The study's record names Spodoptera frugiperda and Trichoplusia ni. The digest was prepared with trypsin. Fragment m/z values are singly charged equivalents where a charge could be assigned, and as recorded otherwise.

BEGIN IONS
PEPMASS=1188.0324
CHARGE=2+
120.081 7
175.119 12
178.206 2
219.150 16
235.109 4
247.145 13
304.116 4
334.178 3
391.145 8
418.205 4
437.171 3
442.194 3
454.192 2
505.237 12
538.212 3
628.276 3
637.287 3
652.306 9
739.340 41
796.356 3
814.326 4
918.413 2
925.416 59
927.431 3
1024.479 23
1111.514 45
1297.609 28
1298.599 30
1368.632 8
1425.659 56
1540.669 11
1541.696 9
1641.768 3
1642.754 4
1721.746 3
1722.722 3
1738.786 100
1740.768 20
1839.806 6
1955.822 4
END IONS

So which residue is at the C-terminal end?
It is arginine (R).

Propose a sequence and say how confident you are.
1) VFSSDTPTN(+0.98)GAWSVWSFSQDR (confidence 0.99)

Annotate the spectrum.
120.08 imm(F) | 175.12 y1 | 219.15 a2 | 235.11 int(FS) | 247.15 b2 | 304.12 int(SDT) | 334.18 b3 | 391.15 int(SSDT) | 418.21 y3 | 437.17 int(FSSD) | 442.19 int(PTN(+0.98)GA) | 505.24 y4 | 628.28 int(PTN(+0.98)GAW) | 637.29 b6 | 652.31 y5 | 739.34 y6 | 925.42 y7 | 1024.48 y8 | 1111.51 y9 | 1297.61 y10 | 1368.63 y11 | 1425.66 y12 | 1540.67 y13 | 1721.75 y15-NH3 | 1738.79 y15 | 1839.81 y16

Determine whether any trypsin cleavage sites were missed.
Missed cleavages: none.

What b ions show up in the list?
b2, b3 and b6.

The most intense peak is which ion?
The peak at m/z 1738.786 is assigned to y15, which represents the last 15 residues (PTNGAWSVWSFSQDR), charge 1+.